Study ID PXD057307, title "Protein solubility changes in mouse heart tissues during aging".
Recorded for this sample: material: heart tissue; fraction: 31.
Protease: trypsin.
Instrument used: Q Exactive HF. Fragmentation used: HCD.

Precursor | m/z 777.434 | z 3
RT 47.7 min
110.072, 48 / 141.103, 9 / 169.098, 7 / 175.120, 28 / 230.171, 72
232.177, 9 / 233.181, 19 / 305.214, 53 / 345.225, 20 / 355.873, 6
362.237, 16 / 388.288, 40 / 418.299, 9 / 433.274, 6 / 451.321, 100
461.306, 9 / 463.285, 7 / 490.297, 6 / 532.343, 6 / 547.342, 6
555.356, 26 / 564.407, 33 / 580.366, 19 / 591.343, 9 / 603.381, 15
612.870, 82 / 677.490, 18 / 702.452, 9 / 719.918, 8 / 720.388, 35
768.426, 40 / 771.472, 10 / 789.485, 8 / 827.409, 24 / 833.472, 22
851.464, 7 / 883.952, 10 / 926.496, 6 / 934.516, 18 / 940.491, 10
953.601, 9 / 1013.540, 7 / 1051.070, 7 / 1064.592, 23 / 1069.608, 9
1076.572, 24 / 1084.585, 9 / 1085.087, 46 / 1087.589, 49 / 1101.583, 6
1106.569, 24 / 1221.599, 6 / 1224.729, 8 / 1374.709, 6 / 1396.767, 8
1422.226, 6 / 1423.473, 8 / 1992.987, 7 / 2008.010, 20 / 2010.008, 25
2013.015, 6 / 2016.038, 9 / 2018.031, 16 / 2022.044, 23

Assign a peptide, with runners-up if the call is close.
{"(tmtpro)-GTQEITGDDRFELIK(tmtpro)": 0.99}

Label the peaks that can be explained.
whole tag 305.214 | b(1) 362.237 | y(1) 451.321 | b(2) 463.285 | y(6)++ 555.356 | y(2) 564.407 | b(3) 591.343 | y(7)++ 612.870 | y(3) 677.490 | b(4) 720.388 | b(12)++ 827.409 | b(5) 833.472 | b(13)++ 883.952 | b(6) 934.516 | b(14)++ 940.491 | y(5) 953.601 | b(8) 1106.569 | b(9) 1221.599 | y(7) 1224.729

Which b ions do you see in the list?
b1, b2, b3, b4, b5, b6, b8, b9, b12, b13 and b14.

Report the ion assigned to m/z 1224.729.
The peak at m/z 1224.729 comes from y(7), that is, the last 7 residues (DRFELIK), charge 1+.

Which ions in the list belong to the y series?
y1, y2, y3, y5, y6 and y7.

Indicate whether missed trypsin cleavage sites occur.
Yes, 1: after R10.